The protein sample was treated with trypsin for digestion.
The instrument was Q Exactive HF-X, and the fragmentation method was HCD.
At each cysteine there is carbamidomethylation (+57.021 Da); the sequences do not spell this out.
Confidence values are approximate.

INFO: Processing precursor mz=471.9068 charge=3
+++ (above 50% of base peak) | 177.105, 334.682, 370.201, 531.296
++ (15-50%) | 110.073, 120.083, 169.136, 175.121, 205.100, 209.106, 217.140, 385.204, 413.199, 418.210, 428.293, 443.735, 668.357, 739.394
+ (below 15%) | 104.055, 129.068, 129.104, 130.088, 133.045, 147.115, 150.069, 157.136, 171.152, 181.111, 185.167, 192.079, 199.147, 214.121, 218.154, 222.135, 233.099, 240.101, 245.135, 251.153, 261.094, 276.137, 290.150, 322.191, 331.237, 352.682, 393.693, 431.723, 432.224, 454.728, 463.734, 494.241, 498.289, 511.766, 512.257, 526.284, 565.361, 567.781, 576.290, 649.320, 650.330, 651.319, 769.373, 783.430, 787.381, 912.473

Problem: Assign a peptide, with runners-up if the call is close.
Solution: LMEQESMHPIAK (prob. 99%)

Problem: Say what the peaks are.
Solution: y1 (147.115), y2 (218.154), y3 (331.237), y4 (428.293), y7 (783.430), y8 (912.473), b2 (245.135), y1-18 (129.104), y1-17 (130.088), y9-18^2+ (511.766), y9-17^2+ (512.257), y10-18^2+ (576.290), a2 (217.140), immonium M (104.055), immonium H (110.073)